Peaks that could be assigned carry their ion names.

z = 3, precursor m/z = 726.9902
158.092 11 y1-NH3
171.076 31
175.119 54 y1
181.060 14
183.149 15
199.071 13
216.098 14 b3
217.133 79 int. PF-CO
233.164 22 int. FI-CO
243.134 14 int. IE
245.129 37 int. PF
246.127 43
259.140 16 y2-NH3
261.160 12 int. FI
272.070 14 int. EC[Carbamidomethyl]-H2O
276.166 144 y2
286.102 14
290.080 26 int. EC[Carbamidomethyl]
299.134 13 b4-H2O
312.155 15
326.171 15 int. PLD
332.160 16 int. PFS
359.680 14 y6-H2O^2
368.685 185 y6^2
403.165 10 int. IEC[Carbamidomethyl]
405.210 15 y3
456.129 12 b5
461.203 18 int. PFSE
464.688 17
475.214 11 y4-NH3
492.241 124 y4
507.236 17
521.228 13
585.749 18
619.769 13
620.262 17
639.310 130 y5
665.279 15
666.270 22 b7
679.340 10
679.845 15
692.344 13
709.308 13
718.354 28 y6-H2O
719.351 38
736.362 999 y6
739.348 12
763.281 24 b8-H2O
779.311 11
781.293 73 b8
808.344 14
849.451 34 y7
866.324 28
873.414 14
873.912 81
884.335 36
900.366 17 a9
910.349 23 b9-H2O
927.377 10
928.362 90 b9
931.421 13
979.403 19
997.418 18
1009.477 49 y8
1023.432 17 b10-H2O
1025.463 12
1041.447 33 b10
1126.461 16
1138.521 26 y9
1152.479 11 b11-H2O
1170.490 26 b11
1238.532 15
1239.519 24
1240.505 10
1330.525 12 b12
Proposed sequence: GASTDPLDFIEC[Carbamidomethyl]IPFSETR, carrying an aluminium ion in place of three protons (+23.958 Da) at an undetermined site - 90%
Protein match: Soluble lytic murein transglycosylase SdpA (sdpA, A0A0H3C7P1)
Measured neutral mass: 2177.949 Da

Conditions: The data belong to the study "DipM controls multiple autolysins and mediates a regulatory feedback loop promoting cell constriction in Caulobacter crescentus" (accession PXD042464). Organism of origin: Caulobacter vibrioides. Experimental condition: strain: NA1000 derivative; material: cells; extract: anti-FLAG co-immunoprecipitation after formaldehyde crosslinking. The protease here was trypsin. Instrument = Q Exactive Plus; fragmentation = HCD.